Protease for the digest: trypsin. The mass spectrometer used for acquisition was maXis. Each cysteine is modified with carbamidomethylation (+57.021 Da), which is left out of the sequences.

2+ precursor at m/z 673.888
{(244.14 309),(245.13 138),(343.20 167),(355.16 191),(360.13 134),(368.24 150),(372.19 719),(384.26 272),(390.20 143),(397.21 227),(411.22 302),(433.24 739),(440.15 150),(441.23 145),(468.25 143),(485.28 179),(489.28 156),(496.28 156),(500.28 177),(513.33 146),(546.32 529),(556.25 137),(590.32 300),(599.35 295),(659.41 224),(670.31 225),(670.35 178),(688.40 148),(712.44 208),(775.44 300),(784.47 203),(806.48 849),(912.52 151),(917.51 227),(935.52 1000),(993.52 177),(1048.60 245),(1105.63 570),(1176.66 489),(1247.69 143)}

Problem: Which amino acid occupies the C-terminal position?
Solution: Lysine, i.e. K.

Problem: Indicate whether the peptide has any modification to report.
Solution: No.

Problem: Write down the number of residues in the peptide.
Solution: Length: 13 residues.

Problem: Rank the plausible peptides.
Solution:
1. VAAGLEFLLNATK (0.99)

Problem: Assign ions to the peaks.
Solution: 390.20 is internal LEF, 433.24 is y4, 546.32 is y5, 659.41 is y6, 670.35 is b7-H2O, 806.48 is y7, 917.51 is y8-H2O, 935.52 is y8, 1048.60 is y9, 1105.63 is y10, 1176.66 is y11, 1247.69 is y12

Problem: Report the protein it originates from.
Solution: Importin N-terminal domain-containing protein (AXX17_At3g08530, A0A178VBV4), residues 408 to 420; the same sequence is also encoded elsewhere (other genes: 8).

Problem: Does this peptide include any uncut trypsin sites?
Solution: No.

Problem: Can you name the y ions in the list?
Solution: y4, y5, y6, y7, y8, y9, y10, y11 and y12.